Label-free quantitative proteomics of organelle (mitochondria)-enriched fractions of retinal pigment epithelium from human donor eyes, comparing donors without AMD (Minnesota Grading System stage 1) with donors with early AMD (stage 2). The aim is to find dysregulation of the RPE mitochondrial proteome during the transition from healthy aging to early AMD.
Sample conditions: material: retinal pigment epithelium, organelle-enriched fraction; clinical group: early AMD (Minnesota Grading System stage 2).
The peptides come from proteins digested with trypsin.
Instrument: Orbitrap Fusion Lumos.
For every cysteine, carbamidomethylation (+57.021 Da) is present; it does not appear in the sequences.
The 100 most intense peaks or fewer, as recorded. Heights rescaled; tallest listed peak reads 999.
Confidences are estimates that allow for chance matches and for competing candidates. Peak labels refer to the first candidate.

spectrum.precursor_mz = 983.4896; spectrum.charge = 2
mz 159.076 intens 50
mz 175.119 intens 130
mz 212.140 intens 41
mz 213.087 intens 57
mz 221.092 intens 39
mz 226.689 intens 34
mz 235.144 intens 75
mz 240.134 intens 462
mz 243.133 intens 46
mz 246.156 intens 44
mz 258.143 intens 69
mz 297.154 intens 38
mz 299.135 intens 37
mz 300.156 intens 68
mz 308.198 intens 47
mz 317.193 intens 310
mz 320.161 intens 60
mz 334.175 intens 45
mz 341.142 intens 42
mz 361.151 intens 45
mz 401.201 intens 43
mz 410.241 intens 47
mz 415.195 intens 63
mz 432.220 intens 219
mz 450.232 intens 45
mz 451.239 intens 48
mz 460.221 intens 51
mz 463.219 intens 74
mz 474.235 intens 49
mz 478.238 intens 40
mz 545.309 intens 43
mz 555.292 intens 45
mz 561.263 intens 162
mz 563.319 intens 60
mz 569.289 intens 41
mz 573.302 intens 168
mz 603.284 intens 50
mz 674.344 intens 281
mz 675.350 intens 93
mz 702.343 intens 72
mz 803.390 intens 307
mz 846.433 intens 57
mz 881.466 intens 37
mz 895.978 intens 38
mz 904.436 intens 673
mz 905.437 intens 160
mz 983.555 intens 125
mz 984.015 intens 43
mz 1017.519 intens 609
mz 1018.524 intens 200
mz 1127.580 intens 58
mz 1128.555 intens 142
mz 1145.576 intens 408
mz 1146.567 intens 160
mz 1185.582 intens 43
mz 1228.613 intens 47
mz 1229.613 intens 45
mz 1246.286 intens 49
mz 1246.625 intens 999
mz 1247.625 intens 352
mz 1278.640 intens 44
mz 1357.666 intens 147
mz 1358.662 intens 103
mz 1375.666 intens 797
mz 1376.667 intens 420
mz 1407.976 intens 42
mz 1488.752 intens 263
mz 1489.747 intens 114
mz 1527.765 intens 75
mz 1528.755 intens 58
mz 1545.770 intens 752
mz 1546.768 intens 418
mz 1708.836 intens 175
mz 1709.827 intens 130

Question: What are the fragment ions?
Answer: [(1246.625, "y11"), (1375.666, "y12"), (1545.770, "y14"), (904.436, "y8"), (1017.519, "y9"), (240.134, "b3-H2O"), (1376.667, "y12 isotope"), (1546.768, "y14 isotope"), (1145.576, "y10"), (1247.625, "y11 isotope"), (317.193, "y3"), (803.390, "y7"), (674.344, "y6"), (1488.752, "y13"), (432.220, "y4"), (1018.524, "y9 isotope"), (1708.836, "y15"), (561.263, "y5"), (905.437, "y8 isotope"), (1357.666, "y12-H2O"), (1128.555, "y10-NH3"), (175.119, "y1"), (1709.827, "y15 isotope"), (1489.747, "y13 isotope"), (1358.662, "y12-H2O isotope"), (675.350, "y6 isotope"), (1527.765, "y14-H2O"), (463.219, "int YGLE"), (702.343, "b7-H2O"), (258.143, "b3"), (300.156, "int GLE"), (415.195, "y4-NH3"), (320.161, "int VYG"), (460.221, "b5-H2O"), (159.076, "b2"), (1228.613, "y11-H2O"), (243.133, "int LE"), (334.175, "int YGL"), (1229.613, "y11-H2O isotope"), (246.156, "y2"), (401.201, "int GLET"), (221.092, "int YG")]

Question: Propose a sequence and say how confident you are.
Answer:
  GTVYGLETQLTELEDAAR 0.99

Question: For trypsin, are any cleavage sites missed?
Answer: No, none.

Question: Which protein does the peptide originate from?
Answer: Rab effector MyRIP (MYRIP, Q8NFW9), residues 706 to 723.